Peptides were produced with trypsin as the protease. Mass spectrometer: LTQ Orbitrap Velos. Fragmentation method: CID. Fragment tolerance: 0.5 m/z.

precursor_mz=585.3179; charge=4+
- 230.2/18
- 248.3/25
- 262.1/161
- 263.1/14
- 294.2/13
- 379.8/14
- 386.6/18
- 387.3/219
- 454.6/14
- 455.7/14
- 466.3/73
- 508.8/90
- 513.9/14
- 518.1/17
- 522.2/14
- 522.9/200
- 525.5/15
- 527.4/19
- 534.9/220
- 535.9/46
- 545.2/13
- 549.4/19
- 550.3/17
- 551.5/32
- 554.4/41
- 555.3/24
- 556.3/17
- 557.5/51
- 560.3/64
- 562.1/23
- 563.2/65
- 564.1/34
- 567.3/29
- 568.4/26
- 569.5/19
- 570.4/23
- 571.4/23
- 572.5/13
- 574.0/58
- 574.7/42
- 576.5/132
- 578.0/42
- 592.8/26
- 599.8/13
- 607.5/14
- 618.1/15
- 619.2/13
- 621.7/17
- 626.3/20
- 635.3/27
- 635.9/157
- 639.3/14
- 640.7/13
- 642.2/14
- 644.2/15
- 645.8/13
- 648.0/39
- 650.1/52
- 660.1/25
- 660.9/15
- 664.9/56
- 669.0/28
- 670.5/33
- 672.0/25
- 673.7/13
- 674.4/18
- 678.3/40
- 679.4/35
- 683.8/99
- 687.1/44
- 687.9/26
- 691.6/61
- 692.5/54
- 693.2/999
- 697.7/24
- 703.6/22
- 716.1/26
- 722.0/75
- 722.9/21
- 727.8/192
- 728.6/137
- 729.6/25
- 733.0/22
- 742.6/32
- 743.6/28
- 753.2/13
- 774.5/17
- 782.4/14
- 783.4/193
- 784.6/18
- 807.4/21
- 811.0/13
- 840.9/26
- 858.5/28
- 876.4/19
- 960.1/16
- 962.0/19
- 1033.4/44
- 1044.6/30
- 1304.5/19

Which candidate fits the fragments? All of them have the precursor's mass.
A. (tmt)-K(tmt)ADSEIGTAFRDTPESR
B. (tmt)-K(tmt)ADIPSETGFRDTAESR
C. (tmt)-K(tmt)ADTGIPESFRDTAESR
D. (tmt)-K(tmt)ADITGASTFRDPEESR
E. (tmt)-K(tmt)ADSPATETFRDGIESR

It's C: (tmt)-K(tmt)ADTGIPESFRDTAESR.

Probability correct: 0.99
Explained peaks: 693.2 is b15+++, 534.9 is y9++, 387.3 is b3++, 522.9 is b6++ or y14+++, 783.4 is y14++, 262.1 is y2, 635.9 is b8++, 563.2 is y5, 678.3 is y6, 648.0 is y11++, 1044.6 is b6, 840.9 is y15++, 733.0 is y13++